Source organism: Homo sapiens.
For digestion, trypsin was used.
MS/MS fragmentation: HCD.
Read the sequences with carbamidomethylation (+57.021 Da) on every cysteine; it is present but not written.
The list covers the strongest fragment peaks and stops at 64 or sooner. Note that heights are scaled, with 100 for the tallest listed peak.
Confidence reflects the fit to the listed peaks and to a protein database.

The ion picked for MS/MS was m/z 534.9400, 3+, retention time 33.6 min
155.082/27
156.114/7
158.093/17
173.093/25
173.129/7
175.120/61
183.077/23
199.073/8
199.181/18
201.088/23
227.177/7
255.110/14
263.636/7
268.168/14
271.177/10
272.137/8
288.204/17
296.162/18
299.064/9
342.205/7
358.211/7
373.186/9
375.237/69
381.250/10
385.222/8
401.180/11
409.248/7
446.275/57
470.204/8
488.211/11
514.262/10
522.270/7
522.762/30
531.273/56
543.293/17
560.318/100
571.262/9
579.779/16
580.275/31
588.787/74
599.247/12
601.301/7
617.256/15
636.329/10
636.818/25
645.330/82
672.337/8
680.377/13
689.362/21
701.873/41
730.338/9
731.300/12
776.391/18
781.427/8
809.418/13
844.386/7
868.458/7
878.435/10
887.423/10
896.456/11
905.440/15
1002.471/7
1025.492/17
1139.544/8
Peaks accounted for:
158.09: y1-NH3
173.09: a2
175.12: y1
183.08: b2-H2O
199.18: LL-CO internal
201.09: b2
227.18: LL internal
271.18: y2-NH3
272.14: DR internal
288.20: y2
296.16: b3-H2O
342.21: LLD internal
358.21: y3-NH3
373.19: RES internal
375.24: y3
385.22: LDR internal
401.18: DRE internal
409.25: b4-H2O
446.28: y4
488.21: DRES internal
514.26: LDRE internal
522.27: y9-H2O 2+
522.76: y9-NH3 2+
531.27: y9 2+
543.29: y5-NH3
560.32: y5
579.78: y10-H2O 2+
580.28: y10-NH3 2+
588.79: y10 2+
636.33: y11-H2O 2+
636.82: y11-NH3 2+
645.33: y11 2+
672.34: y6-NH3
680.38: b6-H2O
689.36: y6
701.87: y12 2+
776.39: y7
809.42: b7-H2O
887.42: y8-H2O
896.46: b8-H2O
905.44: y8
1025.49: b9-H2O
1139.54: b10-H2O
First choice: EALLDRESENASLR
ID confidence: strong, 90%
Modified residues: none | Molecular formula: C65H111N21O26 | Precursor mass error: -1.7 ppm | Share of listed intensity explained: 83% | Cleavages seen: 12 of 13 | Measured neutral mass: 1601.798 Da | Order not fixed by the main ion series: E1-A2